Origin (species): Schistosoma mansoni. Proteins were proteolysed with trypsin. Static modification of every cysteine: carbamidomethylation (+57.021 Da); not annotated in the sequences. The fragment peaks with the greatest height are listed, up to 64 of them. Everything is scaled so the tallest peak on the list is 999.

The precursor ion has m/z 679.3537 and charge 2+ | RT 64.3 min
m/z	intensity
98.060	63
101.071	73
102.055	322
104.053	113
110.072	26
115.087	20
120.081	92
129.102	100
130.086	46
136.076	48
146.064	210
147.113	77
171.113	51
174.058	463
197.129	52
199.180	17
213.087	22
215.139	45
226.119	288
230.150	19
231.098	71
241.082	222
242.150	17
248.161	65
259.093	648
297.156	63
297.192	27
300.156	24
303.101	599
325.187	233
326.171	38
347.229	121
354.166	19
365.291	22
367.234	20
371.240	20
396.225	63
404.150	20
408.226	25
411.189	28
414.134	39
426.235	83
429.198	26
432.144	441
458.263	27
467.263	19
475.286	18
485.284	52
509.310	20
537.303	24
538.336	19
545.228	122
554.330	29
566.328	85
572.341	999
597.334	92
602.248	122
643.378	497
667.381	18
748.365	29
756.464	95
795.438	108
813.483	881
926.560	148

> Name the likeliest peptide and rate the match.
  [+42.0106]-MEEIGLAPQVTK (confident, 99%)

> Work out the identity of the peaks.
ion	m/z
imm Q	101.071
imm E	102.055
imm M	104.053
y1-H2O	129.102
y1-NH3	130.086
a1	146.064
y1	147.113
internal IG	171.113
b1	174.058
internal PQ	226.119
y2-H2O	230.150
internal EE-CO	231.098
internal EE-H2O	241.082
internal GLA	242.150
y2	248.161
internal EE	259.093
internal APQ	297.156
internal EIG	300.156
b2	303.101
internal PQV	325.187
y3	347.229
internal APQV	396.225
a3	404.150
b3-H2O	414.134
internal PQVT	426.235
internal EEIG	429.198
b3	432.144
y4-NH3	458.263
y4	475.286
b4	545.228
y5-H2O	554.330
y5	572.341
b5	602.248
y6	643.378
y7	756.464
y8	813.483
y9	926.560

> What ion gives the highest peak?
The signal at m/z 572.341 corresponds to y5, namely the last 5 residues (PQVTK), charge 1+.

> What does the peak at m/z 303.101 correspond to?
That peak, m/z 303.101, is b2: the first 2 residues (ME), charge 1+.

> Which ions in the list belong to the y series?
y1, y2, y3, y4, y5, y6, y7, y8 and y9.

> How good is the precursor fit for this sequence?
Error -2.2 ppm vs. calculated m/z 679.3552.